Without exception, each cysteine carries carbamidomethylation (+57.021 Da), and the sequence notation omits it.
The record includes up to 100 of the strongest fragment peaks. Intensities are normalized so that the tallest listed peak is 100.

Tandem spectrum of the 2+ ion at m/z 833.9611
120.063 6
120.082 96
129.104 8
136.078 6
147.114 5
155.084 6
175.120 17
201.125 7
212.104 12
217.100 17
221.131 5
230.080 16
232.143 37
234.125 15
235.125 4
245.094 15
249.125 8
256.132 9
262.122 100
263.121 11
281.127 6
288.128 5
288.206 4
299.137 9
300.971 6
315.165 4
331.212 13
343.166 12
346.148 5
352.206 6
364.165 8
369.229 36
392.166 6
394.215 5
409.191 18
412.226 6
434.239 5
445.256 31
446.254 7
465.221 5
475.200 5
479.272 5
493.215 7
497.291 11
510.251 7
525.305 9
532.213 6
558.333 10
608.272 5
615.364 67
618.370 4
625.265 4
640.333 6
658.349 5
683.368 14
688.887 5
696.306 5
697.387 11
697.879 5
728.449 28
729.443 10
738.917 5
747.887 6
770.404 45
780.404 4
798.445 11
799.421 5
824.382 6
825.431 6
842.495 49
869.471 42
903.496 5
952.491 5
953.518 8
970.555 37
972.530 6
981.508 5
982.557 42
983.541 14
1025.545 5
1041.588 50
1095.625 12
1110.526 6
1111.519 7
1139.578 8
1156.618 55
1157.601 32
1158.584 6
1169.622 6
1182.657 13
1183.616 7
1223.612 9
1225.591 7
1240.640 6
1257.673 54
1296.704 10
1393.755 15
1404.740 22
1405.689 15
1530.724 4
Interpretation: ATTPNSLLVSWQPPR (confidence 0.99)
Mods: none
Explained intensity: 23%
Cleavages seen: 11 of 14
Neutral mass: 1665.908 Da
Termini: one end was not made by the enzyme
Annotated peaks: 155.084 -> b2-H2O; 175.120 -> y1; 256.132 -> b3-H2O; 281.127 -> PNS-H2O internal; 299.137 -> PNS internal; 352.206 -> y3-NH3; 369.229 -> y3; 497.291 -> y4; 525.305 -> PNSLL internal; 640.333 -> y11-NH3²⁺; 683.368 -> y5; 688.887 -> y12-NH3²⁺; 697.387 -> y12²⁺; 738.917 -> y13-H2O²⁺; 770.404 -> y6; 798.445 -> b8; 825.431 -> prec-NH3²⁺; 869.471 -> y7; 982.557 -> y8; 1095.625 -> y9; 1182.657 -> y10; 1296.704 -> y11; 1393.755 -> y12

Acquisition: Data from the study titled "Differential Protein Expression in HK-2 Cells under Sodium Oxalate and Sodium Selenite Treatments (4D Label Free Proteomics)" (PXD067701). Organism(s): Homo sapiens. Sample details: strain: HK-2; material: cells; treatment: sodium oxalate. Digestion of the proteins employed trypsin. Mass spectrometer Q Exactive, fragmentation HCD.